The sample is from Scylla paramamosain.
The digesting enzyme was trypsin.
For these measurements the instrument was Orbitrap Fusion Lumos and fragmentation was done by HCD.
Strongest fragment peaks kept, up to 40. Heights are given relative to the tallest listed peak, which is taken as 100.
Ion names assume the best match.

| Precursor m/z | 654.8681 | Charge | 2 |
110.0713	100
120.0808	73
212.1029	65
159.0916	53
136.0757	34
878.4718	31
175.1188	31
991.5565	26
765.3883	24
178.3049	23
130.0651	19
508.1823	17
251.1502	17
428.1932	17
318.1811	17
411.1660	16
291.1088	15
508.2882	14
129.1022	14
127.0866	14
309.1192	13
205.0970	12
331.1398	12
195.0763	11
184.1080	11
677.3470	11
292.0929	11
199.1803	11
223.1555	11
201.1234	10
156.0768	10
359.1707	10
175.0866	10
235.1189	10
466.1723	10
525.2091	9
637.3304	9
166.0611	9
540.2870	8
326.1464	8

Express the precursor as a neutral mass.
Multiplying (m/z − 1.00728) by 2 gives a neutral mass of 1307.722 Da.

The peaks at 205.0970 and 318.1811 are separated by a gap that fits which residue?
The observed gap, 113.0841, agrees with the residue mass of leucine or isoleucine (L/I), 113.0841.

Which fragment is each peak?
  508.2882 y4
  637.3304 y5 +E
  765.3883 y6 +Q
  878.4718 y7 +I
  991.5565 y8 +L
  205.0970 b2 +FG
  318.1811 b3 +I
  120.0808 immonium F
  136.0757 immonium Y

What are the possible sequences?
FGILIQEGIRY
Probability: 99%
Next best: none

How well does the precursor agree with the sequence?
m/z calculated: 654.8692. Resulting error: -1.6 ppm.